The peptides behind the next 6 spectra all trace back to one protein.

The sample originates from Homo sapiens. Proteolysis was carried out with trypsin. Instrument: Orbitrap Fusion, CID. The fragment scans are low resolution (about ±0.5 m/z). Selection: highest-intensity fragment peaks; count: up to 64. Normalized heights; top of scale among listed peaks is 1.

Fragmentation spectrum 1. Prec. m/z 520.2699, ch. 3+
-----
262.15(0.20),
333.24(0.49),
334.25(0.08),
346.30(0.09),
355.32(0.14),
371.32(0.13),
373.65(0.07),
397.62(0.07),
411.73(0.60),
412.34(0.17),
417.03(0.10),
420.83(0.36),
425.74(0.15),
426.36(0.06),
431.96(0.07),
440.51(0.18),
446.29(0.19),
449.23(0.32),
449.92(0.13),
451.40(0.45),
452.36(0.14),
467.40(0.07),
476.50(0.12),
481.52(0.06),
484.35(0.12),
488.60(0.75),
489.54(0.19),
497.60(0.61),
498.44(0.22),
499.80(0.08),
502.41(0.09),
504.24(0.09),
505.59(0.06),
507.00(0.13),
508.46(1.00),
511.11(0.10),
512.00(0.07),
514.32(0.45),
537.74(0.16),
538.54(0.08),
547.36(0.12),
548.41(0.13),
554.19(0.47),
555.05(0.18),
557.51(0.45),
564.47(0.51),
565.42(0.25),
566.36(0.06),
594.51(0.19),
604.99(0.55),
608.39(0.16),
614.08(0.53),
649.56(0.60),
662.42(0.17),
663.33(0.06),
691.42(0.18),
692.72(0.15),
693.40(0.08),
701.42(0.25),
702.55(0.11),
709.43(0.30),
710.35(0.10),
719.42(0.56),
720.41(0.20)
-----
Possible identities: {"(tmtpro)-TMATMGDTLASR": 0.99}
Assigned peaks:
-----
262.15(0.20) "y2",
333.24(0.49) "y3",
334.25(0.08) "unassigned",
346.30(0.09) "unassigned",
355.32(0.14) "unassigned",
371.32(0.13) "unassigned",
373.65(0.07) "unassigned",
397.62(0.07) "unassigned",
411.73(0.60) "unassigned",
412.34(0.17) "unassigned",
417.03(0.10) "unassigned",
420.83(0.36) "unassigned",
425.74(0.15) "y8++",
426.36(0.06) "unassigned",
431.96(0.07) "unassigned",
440.51(0.18) "unassigned",
446.29(0.19) "y4",
449.23(0.32) "b6++",
449.92(0.13) "unassigned",
451.40(0.45) "unassigned",
452.36(0.14) "unassigned",
467.40(0.07) "y9-H2O++",
476.50(0.12) "y9++",
481.52(0.06) "unassigned",
484.35(0.12) "unassigned",
488.60(0.75) "unassigned",
489.54(0.19) "unassigned",
497.60(0.61) "unassigned",
498.44(0.22) "unassigned",
499.80(0.08) "unassigned",
502.41(0.09) "unassigned",
504.24(0.09) "unassigned",
505.59(0.06) "unassigned",
507.00(0.13) "b7++",
508.46(1.00) "unassigned",
511.11(0.10) "unassigned",
512.00(0.07) "unassigned",
514.32(0.45) "precursor-H2O+++",
537.74(0.16) "unassigned",
538.54(0.08) "unassigned",
547.36(0.12) "y5",
548.41(0.13) "unassigned",
554.19(0.47) "unassigned",
555.05(0.18) "unassigned",
557.51(0.45) "b8++",
564.47(0.51) "unassigned",
565.42(0.25) "unassigned",
566.36(0.06) "unassigned",
594.51(0.19) "unassigned",
604.99(0.55) "b9-H2O++",
608.39(0.16) "b3",
614.08(0.53) "b9++",
649.56(0.60) "b10++",
662.42(0.17) "y6",
663.33(0.06) "y6 13C",
691.42(0.18) "b4-H2O",
692.72(0.15) "unassigned",
693.40(0.08) "unassigned",
701.42(0.25) "unassigned",
702.55(0.11) "unassigned",
709.43(0.30) "b4",
710.35(0.10) "b4 13C",
719.42(0.56) "y7",
720.41(0.20) "y7 13C"
-----

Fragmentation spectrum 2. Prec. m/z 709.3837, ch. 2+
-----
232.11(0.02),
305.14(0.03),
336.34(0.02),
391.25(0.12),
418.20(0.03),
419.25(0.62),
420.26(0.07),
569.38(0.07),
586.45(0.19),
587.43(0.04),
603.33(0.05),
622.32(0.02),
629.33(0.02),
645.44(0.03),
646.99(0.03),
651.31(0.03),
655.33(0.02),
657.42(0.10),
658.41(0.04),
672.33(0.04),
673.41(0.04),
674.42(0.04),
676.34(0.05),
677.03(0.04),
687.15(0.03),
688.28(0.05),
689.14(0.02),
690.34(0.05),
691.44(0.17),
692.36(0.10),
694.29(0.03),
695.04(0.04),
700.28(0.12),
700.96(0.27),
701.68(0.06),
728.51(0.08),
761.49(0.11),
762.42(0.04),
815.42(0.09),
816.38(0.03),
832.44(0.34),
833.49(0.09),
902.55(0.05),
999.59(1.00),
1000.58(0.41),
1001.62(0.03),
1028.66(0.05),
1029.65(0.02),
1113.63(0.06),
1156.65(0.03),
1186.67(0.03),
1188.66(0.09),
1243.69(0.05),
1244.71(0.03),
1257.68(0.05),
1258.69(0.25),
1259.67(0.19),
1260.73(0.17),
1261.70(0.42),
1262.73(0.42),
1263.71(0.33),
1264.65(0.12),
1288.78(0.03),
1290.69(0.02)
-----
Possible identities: {"(tmtpro)-NPSSAAPVQSR": 0.99}
Assigned peaks:
-----
232.11(0.02) "unassigned",
305.14(0.03) "unassigned",
336.34(0.02) "unassigned",
391.25(0.12) "a1",
418.20(0.03) "unassigned",
419.25(0.62) "b1",
420.26(0.07) "b1 13C",
569.38(0.07) "y5-NH3",
586.45(0.19) "y5 or b3-NH3",
587.43(0.04) "unassigned",
603.33(0.05) "b3",
622.32(0.02) "unassigned",
629.33(0.02) "unassigned",
645.44(0.03) "unassigned",
646.99(0.03) "unassigned",
651.31(0.03) "unassigned",
655.33(0.02) "unassigned",
657.42(0.10) "y6",
658.41(0.04) "y6 13C",
672.33(0.04) "b4-H2O",
673.41(0.04) "unassigned",
674.42(0.04) "unassigned",
676.34(0.05) "unassigned",
677.03(0.04) "unassigned",
687.15(0.03) "unassigned",
688.28(0.05) "unassigned",
689.14(0.02) "unassigned",
690.34(0.05) "b4",
691.44(0.17) "unassigned",
692.36(0.10) "unassigned",
694.29(0.03) "unassigned",
695.04(0.04) "unassigned",
700.28(0.12) "precursor-H2O++",
700.96(0.27) "unassigned",
701.68(0.06) "unassigned",
728.51(0.08) "y7",
761.49(0.11) "b5",
762.42(0.04) "b5 13C",
815.42(0.09) "y8",
816.38(0.03) "y8 13C",
832.44(0.34) "b6",
833.49(0.09) "b6 13C",
902.55(0.05) "y9",
999.59(1.00) "y10",
1000.58(0.41) "y10 13C",
1001.62(0.03) "unassigned",
1028.66(0.05) "b8",
1029.65(0.02) "b8 13C",
1113.63(0.06) "unassigned",
1156.65(0.03) "b9",
1186.67(0.03) "unassigned",
1188.66(0.09) "unassigned",
1243.69(0.05) "b10",
1244.71(0.03) "b10 13C",
1257.68(0.05) "unassigned",
1258.69(0.25) "unassigned",
1259.67(0.19) "unassigned",
1260.73(0.17) "unassigned",
1261.70(0.42) "unassigned",
1262.73(0.42) "unassigned",
1263.71(0.33) "unassigned",
1264.65(0.12) "unassigned",
1288.78(0.03) "unassigned",
1290.69(0.02) "unassigned"
-----

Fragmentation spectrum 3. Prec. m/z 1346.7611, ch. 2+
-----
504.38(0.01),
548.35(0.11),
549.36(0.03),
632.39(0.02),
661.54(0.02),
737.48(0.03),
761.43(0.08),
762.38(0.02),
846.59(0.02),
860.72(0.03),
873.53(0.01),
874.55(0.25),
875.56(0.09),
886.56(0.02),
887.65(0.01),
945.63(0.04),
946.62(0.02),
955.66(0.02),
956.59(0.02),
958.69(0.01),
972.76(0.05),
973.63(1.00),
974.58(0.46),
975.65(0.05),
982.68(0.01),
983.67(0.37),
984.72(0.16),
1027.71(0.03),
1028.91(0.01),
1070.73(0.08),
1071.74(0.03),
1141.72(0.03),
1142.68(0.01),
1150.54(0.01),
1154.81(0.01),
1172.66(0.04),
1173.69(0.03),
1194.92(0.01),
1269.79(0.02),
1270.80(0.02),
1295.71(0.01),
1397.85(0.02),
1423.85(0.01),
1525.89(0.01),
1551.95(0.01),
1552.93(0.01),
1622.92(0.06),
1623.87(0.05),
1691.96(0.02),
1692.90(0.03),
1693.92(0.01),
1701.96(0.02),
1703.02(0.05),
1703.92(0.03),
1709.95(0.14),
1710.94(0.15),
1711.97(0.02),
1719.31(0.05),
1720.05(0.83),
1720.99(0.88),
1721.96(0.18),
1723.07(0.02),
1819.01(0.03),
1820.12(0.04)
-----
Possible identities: {"(tmtpro)-AQQELVPPQQQASPPQLPK(tmtpro)": 0.99}
Assigned peaks:
-----
504.38(0.01) "b2",
548.35(0.11) "y2",
549.36(0.03) "y2 13C",
632.39(0.02) "b3",
661.54(0.02) "y3",
737.48(0.03) "unassigned",
761.43(0.08) "b4",
762.38(0.02) "b4 13C",
846.59(0.02) "unassigned",
860.72(0.03) "y13++",
873.53(0.01) "unassigned",
874.55(0.25) "b5",
875.56(0.09) "b5 13C",
886.56(0.02) "y5",
887.65(0.01) "y5 13C",
945.63(0.04) "a6",
946.62(0.02) "unassigned",
955.66(0.02) "unassigned",
956.59(0.02) "b6-NH3",
958.69(0.01) "unassigned",
972.76(0.05) "unassigned",
973.63(1.00) "b6",
974.58(0.46) "b6 13C",
975.65(0.05) "unassigned",
982.68(0.01) "unassigned",
983.67(0.37) "y6",
984.72(0.16) "y6 13C",
1027.71(0.03) "unassigned",
1028.91(0.01) "unassigned",
1070.73(0.08) "y7 or b7",
1071.74(0.03) "unassigned",
1141.72(0.03) "y8",
1142.68(0.01) "y8 13C",
1150.54(0.01) "unassigned",
1154.81(0.01) "unassigned",
1172.66(0.04) "unassigned",
1173.69(0.03) "unassigned",
1194.92(0.01) "unassigned",
1269.79(0.02) "y9",
1270.80(0.02) "y9 13C",
1295.71(0.01) "unassigned",
1397.85(0.02) "unassigned",
1423.85(0.01) "b10",
1525.89(0.01) "unassigned",
1551.95(0.01) "unassigned",
1552.93(0.01) "unassigned",
1622.92(0.06) "unassigned",
1623.87(0.05) "unassigned",
1691.96(0.02) "b13-H2O",
1692.90(0.03) "b13-NH3",
1693.92(0.01) "b13-NH3 13C",
1701.96(0.02) "y13-H2O",
1703.02(0.05) "y13-NH3",
1703.92(0.03) "y13-NH3 13C",
1709.95(0.14) "b13",
1710.94(0.15) "b13 13C",
1711.97(0.02) "unassigned",
1719.31(0.05) "unassigned",
1720.05(0.83) "y13",
1720.99(0.88) "y13 13C",
1721.96(0.18) "unassigned",
1723.07(0.02) "unassigned",
1819.01(0.03) "y14",
1820.12(0.04) "y14 13C"
-----

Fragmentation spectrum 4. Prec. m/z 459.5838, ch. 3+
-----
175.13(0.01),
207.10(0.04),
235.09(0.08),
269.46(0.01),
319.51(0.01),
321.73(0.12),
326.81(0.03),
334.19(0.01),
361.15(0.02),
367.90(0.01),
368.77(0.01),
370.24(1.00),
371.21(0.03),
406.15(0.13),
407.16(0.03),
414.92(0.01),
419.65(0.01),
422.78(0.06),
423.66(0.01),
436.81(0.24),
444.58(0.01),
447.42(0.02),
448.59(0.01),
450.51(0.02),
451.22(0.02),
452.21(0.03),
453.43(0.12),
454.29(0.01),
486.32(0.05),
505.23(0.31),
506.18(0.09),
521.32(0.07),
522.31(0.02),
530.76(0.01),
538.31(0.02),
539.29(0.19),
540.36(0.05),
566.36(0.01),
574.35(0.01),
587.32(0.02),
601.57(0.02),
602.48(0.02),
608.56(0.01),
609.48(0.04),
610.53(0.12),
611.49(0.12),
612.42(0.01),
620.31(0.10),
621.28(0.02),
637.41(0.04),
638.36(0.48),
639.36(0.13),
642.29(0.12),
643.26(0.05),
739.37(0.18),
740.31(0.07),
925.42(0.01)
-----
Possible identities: {"(tmtpro)-FSVPHVC(cam)AR": 0.99}
Assigned peaks:
-----
175.13(0.01) "unassigned",
207.10(0.04) "unassigned",
235.09(0.08) "unassigned",
269.46(0.01) "unassigned",
319.51(0.01) "unassigned",
321.73(0.12) "y5++",
326.81(0.03) "unassigned",
334.19(0.01) "unassigned",
361.15(0.02) "unassigned",
367.90(0.01) "unassigned",
368.77(0.01) "unassigned",
370.24(1.00) "y6++",
371.21(0.03) "unassigned",
406.15(0.13) "y3",
407.16(0.03) "y3 13C",
414.92(0.01) "unassigned",
419.65(0.01) "unassigned",
422.78(0.06) "unassigned",
423.66(0.01) "unassigned",
436.81(0.24) "b5++",
444.58(0.01) "unassigned",
447.42(0.02) "unassigned",
448.59(0.01) "unassigned",
450.51(0.02) "unassigned",
451.22(0.02) "unassigned",
452.21(0.03) "b1",
453.43(0.12) "unassigned",
454.29(0.01) "unassigned",
486.32(0.05) "b6++",
505.23(0.31) "y4",
506.18(0.09) "y4 13C",
521.32(0.07) "b2-H2O",
522.31(0.02) "b2-H2O 13C",
530.76(0.01) "unassigned",
538.31(0.02) "unassigned",
539.29(0.19) "b2",
540.36(0.05) "b2 13C",
566.36(0.01) "unassigned",
574.35(0.01) "unassigned",
587.32(0.02) "unassigned",
601.57(0.02) "unassigned",
602.48(0.02) "unassigned",
608.56(0.01) "unassigned",
609.48(0.04) "unassigned",
610.53(0.12) "unassigned",
611.49(0.12) "unassigned",
612.42(0.01) "unassigned",
620.31(0.10) "b3-H2O",
621.28(0.02) "b3-H2O 13C",
637.41(0.04) "unassigned",
638.36(0.48) "b3",
639.36(0.13) "b3 13C",
642.29(0.12) "y5",
643.26(0.05) "y5 13C",
739.37(0.18) "y6",
740.31(0.07) "y6 13C",
925.42(0.01) "y8"
-----

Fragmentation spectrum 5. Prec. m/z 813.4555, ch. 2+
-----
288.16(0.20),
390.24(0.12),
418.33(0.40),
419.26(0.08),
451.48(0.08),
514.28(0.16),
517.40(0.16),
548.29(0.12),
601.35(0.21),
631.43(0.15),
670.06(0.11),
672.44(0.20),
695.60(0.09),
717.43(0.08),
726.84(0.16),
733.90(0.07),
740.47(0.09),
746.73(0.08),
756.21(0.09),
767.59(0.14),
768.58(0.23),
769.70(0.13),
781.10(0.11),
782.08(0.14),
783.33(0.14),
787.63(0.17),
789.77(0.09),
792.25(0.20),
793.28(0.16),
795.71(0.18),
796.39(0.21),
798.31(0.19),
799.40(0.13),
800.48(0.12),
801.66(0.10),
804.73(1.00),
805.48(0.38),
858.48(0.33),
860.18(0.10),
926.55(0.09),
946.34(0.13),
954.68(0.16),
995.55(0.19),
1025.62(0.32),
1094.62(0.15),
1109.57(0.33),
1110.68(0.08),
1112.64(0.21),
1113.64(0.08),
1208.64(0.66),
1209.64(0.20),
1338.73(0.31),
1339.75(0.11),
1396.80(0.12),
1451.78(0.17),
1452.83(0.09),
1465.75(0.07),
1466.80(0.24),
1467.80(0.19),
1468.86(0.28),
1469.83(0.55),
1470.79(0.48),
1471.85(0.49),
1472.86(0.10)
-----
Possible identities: {"(tmtpro)-IVNHWASPELR": 0.99}
Assigned peaks:
-----
288.16(0.20) "y2",
390.24(0.12) "a1",
418.33(0.40) "b1",
419.26(0.08) "b1 13C",
451.48(0.08) "unassigned",
514.28(0.16) "y4",
517.40(0.16) "b2",
548.29(0.12) "unassigned",
601.35(0.21) "y5",
631.43(0.15) "b3",
670.06(0.11) "b9++",
672.44(0.20) "y6",
695.60(0.09) "unassigned",
717.43(0.08) "b10-H2O++",
726.84(0.16) "unassigned",
733.90(0.07) "unassigned",
740.47(0.09) "a4",
746.73(0.08) "unassigned",
756.21(0.09) "unassigned",
767.59(0.14) "unassigned",
768.58(0.23) "b4",
769.70(0.13) "b4 13C",
781.10(0.11) "unassigned",
782.08(0.14) "unassigned",
783.33(0.14) "unassigned",
787.63(0.17) "unassigned",
789.77(0.09) "unassigned",
792.25(0.20) "unassigned",
793.28(0.16) "unassigned",
795.71(0.18) "unassigned",
796.39(0.21) "unassigned",
798.31(0.19) "unassigned",
799.40(0.13) "unassigned",
800.48(0.12) "unassigned",
801.66(0.10) "unassigned",
804.73(1.00) "precursor-H2O++",
805.48(0.38) "unassigned",
858.48(0.33) "y7",
860.18(0.10) "unassigned",
926.55(0.09) "a5",
946.34(0.13) "unassigned",
954.68(0.16) "b5",
995.55(0.19) "y8",
1025.62(0.32) "b6",
1094.62(0.15) "b7-H2O",
1109.57(0.33) "y9",
1110.68(0.08) "y9 13C",
1112.64(0.21) "b7",
1113.64(0.08) "b7 13C",
1208.64(0.66) "y10",
1209.64(0.20) "unassigned",
1338.73(0.31) "b9",
1339.75(0.11) "b9 13C",
1396.80(0.12) "unassigned",
1451.78(0.17) "b10",
1452.83(0.09) "b10 13C",
1465.75(0.07) "unassigned",
1466.80(0.24) "unassigned",
1467.80(0.19) "unassigned",
1468.86(0.28) "unassigned",
1469.83(0.55) "unassigned",
1470.79(0.48) "unassigned",
1471.85(0.49) "unassigned",
1472.86(0.10) "unassigned"
-----

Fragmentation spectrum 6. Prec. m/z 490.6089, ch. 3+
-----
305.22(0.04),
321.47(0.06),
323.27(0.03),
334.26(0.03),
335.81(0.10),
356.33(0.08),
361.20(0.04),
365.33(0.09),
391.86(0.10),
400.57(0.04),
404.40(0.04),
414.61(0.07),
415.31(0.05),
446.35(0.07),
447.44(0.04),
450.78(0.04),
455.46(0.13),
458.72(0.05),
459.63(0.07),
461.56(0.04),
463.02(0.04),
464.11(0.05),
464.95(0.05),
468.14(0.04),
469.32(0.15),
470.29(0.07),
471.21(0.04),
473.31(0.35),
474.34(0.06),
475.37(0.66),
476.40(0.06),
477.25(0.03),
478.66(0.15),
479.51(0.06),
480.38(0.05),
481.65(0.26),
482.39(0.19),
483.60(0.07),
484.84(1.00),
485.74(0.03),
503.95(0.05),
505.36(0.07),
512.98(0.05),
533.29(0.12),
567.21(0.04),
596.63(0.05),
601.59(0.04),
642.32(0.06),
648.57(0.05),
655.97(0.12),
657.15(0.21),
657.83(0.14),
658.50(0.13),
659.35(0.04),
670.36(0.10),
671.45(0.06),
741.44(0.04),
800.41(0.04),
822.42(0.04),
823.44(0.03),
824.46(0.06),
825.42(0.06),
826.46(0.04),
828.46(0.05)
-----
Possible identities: {"(tmtpro)-SLHSAHSLASR": 0.99}
Assigned peaks:
-----
305.22(0.04) "unassigned",
321.47(0.06) "unassigned",
323.27(0.03) "unassigned",
334.26(0.03) "unassigned",
335.81(0.10) "y6++",
356.33(0.08) "unassigned",
361.20(0.04) "unassigned",
365.33(0.09) "b4++",
391.86(0.10) "b5-H2O++",
400.57(0.04) "unassigned",
404.40(0.04) "unassigned",
414.61(0.07) "unassigned",
415.31(0.05) "unassigned",
446.35(0.07) "y4",
447.44(0.04) "unassigned",
450.78(0.04) "unassigned",
455.46(0.13) "unassigned",
458.72(0.05) "unassigned",
459.63(0.07) "unassigned",
461.56(0.04) "unassigned",
463.02(0.04) "unassigned",
464.11(0.05) "unassigned",
464.95(0.05) "unassigned",
468.14(0.04) "unassigned",
469.32(0.15) "b6++",
470.29(0.07) "unassigned",
471.21(0.04) "unassigned",
473.31(0.35) "unassigned",
474.34(0.06) "unassigned",
475.37(0.66) "unassigned",
476.40(0.06) "unassigned",
477.25(0.03) "unassigned",
478.66(0.15) "unassigned",
479.51(0.06) "unassigned",
480.38(0.05) "unassigned",
481.65(0.26) "unassigned",
482.39(0.19) "unassigned",
483.60(0.07) "unassigned",
484.84(1.00) "precursor-H2O+++",
485.74(0.03) "unassigned",
503.95(0.05) "unassigned",
505.36(0.07) "b2",
512.98(0.05) "unassigned",
533.29(0.12) "y5",
567.21(0.04) "unassigned",
596.63(0.05) "unassigned",
601.59(0.04) "unassigned",
642.32(0.06) "b3",
648.57(0.05) "unassigned",
655.97(0.12) "unassigned",
657.15(0.21) "unassigned",
657.83(0.14) "unassigned",
658.50(0.13) "unassigned",
659.35(0.04) "unassigned",
670.36(0.10) "y6",
671.45(0.06) "y6 13C",
741.44(0.04) "y7",
800.41(0.04) "b5",
822.42(0.04) "unassigned",
823.44(0.03) "unassigned",
824.46(0.06) "unassigned",
825.42(0.06) "unassigned",
826.46(0.04) "unassigned",
828.46(0.05) "y8"
-----

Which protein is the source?
Protein transport protein Sec16A (SEC16A, O15027).